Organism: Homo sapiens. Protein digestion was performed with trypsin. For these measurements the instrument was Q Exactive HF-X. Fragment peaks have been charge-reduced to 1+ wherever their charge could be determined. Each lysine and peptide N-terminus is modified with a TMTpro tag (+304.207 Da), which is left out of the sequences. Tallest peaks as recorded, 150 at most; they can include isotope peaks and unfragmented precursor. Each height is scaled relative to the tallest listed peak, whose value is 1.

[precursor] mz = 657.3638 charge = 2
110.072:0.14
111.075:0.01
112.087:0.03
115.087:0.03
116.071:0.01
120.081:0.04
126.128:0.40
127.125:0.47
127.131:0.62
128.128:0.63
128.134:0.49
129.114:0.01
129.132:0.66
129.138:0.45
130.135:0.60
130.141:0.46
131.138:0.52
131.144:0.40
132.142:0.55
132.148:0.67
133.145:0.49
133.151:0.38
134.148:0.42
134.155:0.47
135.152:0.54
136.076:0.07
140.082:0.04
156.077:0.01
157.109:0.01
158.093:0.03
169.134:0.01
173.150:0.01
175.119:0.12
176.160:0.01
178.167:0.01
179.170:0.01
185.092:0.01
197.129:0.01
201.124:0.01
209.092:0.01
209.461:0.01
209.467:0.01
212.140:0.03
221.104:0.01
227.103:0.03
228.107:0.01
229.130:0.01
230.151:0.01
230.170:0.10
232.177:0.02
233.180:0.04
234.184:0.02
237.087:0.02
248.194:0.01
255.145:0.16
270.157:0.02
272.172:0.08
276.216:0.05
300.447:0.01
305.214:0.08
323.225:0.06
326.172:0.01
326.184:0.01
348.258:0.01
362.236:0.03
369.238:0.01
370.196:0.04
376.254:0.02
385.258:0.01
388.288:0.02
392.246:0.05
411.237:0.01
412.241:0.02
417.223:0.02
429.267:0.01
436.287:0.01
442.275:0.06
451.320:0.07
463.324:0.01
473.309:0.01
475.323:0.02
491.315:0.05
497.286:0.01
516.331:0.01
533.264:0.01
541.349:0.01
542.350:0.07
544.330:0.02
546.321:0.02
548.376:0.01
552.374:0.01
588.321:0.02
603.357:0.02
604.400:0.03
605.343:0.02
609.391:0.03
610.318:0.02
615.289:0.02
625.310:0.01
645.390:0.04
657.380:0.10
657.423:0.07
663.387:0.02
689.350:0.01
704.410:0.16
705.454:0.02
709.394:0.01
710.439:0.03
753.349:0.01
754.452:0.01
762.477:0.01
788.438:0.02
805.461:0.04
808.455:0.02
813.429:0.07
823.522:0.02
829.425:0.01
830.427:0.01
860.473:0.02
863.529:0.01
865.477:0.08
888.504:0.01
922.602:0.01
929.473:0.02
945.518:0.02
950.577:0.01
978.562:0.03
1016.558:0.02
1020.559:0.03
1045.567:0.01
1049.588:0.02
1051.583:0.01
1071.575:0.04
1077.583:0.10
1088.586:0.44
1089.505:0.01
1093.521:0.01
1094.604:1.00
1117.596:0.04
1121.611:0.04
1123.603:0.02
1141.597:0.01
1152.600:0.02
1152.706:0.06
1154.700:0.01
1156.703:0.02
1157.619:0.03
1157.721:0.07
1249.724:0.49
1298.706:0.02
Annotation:
- 112.087: R-NH3 immonium
- 126.128: reporter ion
- 127.125: reporter ion
- 127.131: reporter ion
- 128.128: reporter ion
- 128.134: reporter ion
- 129.114: R immonium
- 129.132: reporter ion
- 129.138: reporter ion
- 130.135: reporter ion
- 130.141: reporter ion
- 131.138: reporter ion
- 131.144: reporter ion
- 132.142: reporter ion
- 132.148: reporter ion
- 133.145: reporter ion
- 133.151: reporter ion
- 134.148: reporter ion
- 134.155: reporter ion
- 135.152: reporter ion
- 136.076: Y immonium
- 157.109: y1-H2O+
- 158.093: y1-NH3+
- 175.119: y1+
- 255.145: y2-NH3+
- 272.172: y2+
- 305.214: whole tag
- 362.236: b1+
- 385.258: y3+
- 442.275: y4+
- 546.321: b3-CH4SO+
- 588.321: y5-NH3+
- 605.343: y5+
- 610.318: b3+
- 645.390: b4-CH4SO+
- 704.410: y6+
- 709.394: b4+
- 788.438: y7-NH3+
- 805.461: y7+
- 808.455: b5-CH4SO+
- 865.477: b6-CH4SO+
- 929.473: b6+
- 978.562: b7-CH4SO+
- 1121.611: b8-H2O+
First choice: GM(+15.99)TVYGLPR [very high]
Theoretical neutral mass: 1312.7134 Da | Precursor mass error: -0.3 ppm | Protein match: Calponin-1 (CNN1, P51911) | Taxon: Homo sapiens | Residues whose order the peaks leave open: none